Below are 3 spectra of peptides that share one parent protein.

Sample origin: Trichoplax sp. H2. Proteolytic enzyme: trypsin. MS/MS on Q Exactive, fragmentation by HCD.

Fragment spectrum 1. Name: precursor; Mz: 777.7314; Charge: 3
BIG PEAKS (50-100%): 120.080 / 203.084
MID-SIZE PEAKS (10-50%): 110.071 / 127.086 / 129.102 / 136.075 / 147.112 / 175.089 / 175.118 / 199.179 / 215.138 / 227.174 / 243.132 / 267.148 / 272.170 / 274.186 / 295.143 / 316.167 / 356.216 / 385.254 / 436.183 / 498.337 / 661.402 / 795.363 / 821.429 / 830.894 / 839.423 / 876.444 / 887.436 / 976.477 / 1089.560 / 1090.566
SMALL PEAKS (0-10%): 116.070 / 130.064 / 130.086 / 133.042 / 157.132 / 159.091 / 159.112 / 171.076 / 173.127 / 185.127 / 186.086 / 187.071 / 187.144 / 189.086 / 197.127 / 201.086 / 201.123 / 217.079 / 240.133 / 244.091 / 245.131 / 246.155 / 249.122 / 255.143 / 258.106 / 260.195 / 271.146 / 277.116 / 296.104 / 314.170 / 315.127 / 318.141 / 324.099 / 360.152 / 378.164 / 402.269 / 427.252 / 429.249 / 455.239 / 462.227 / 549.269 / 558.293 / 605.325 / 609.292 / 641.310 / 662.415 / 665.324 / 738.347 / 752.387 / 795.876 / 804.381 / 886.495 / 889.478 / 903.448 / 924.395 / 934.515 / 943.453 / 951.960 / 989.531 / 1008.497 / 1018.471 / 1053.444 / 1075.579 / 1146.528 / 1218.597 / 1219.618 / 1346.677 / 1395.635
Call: AMLLEIANEQELHSFTTEVR (confidence 90%)
Assigned peaks: 110.071 Imm-H, 120.080 Imm-F, 175.089 a2, 175.118 y1, 203.084 b2, 274.186 y2, 314.170 internal-EIA, 315.127 internal-ANE, 316.167 b3, 356.216 internal-LLE, 427.252 internal-LEIA, 429.249 b4, 558.293 b5, 605.325 y5, 665.324 y11-NH3²⁺, 738.347 y12²⁺, 752.387 y6, 830.894 y14²⁺, 839.423 y7, 887.436 y15²⁺, 943.453 y16-NH3²⁺, 951.960 y16²⁺, 976.477 y8, 1008.497 y17²⁺, 1089.560 y9, 1090.566 y9 isotope, 1218.597 y10, 1346.677 y11
Looks chimeric with: STFETLVDIIC[Carbamidomethyl]EK, charge 2, m/z 777.89; its peaks: 147.112 y1, 189.086 b2, 436.183 y3, 549.269 y4, 876.444 y7, 989.531 y8, 1219.618 y10

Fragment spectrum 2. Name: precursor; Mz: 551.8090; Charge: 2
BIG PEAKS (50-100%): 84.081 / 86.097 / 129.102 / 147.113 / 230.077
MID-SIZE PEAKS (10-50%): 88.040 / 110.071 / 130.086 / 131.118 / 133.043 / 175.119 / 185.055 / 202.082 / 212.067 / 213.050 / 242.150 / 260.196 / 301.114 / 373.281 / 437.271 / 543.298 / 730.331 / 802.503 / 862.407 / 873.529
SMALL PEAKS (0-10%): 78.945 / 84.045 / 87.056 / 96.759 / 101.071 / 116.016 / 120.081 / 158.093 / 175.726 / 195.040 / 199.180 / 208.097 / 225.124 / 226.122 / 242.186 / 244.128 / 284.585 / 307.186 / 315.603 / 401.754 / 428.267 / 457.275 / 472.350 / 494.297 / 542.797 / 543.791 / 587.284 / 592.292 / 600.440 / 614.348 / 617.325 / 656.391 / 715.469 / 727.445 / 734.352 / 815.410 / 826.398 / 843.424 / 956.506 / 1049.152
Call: DNASDKVIIK (confidence 99%)
Assigned peaks: 84.081 Imm-K-NH3, 86.097 Imm-L/I, 87.056 Imm-N, 88.040 a1, 129.102 y1-H2O, 130.086 y1-NH3, 147.113 y1, 202.082 a2, 212.067 b2-H2O, 213.050 b2-NH3, 230.077 b2, 242.186 y2-H2O, 244.128 internal-DK, 260.196 y2, 301.114 b3, 373.281 y3, 401.754 y7²⁺, 428.267 y8-H2O²⁺, 437.271 y8²⁺, 472.350 y4, 494.297 y9²⁺, 542.797 parent-H2O²⁺, 543.298 parent-NH3²⁺, 600.440 y5, 715.469 y6, 730.331 b7, 802.503 y7, 826.398 b8-NH3, 843.424 b8, 873.529 y8, 956.506 b9

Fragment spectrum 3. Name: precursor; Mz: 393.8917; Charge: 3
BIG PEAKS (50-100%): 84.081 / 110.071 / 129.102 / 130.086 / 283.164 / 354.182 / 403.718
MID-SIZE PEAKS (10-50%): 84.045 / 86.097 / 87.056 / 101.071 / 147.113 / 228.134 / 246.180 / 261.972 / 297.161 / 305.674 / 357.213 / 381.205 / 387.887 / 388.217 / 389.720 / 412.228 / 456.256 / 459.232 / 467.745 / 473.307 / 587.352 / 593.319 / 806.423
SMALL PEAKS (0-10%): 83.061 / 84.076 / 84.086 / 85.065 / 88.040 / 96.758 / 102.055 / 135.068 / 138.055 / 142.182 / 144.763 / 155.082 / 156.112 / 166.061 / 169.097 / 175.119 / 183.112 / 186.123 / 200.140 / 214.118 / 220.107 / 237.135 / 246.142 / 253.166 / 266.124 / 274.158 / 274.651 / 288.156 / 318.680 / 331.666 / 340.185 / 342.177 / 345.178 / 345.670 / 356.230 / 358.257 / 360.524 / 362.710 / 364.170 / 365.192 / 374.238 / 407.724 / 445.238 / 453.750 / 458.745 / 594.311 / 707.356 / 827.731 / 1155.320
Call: IRADHNVQVK (confidence 99%)
Assigned peaks: 84.045 Imm-Q-NH3, 84.081 Imm-K-NH3, 86.097 Imm-L/I, 87.056 Imm-N, 88.040 Imm-D, 101.071 Imm-Q, 110.071 Imm-H, 129.102 y1-H2O, 130.086 y1-NH3, 147.113 y1, 186.123 internal-NV-CO, 200.140 internal-VQ-CO, 214.118 internal-NV, 228.134 internal-VQ, 246.180 y2, 253.166 b2-NH3, 288.156 b5-H2O²⁺, 297.161 b5²⁺, 342.177 internal-NVQ, 345.178 b6-H2O²⁺, 345.670 b6-NH3²⁺, 354.182 b6²⁺, 356.230 y3-H2O, 357.213 y3-NH3, 362.710 y6²⁺, 374.238 y3, 387.887 parent-H2O³⁺, 388.217 parent-NH3³⁺, 403.718 b7²⁺, 456.256 b4, 458.745 b8-H2O²⁺, 459.232 b8-NH3²⁺, 467.745 b8²⁺, 473.307 y4, 587.352 y5, 593.319 b5, 707.356 b6, 806.423 b7

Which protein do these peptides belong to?
K Homology domain-containing protein (TRIADDRAFT_26766, B3S083, Trichoplax adhaerens).

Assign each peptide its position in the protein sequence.
AMLLEIANEQELHSFTTEVR (689-708), DNASDKVIIK (815-824), IRADHNVQVK (1038-1047).

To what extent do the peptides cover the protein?
3% of the protein: 40 of 1244 residues.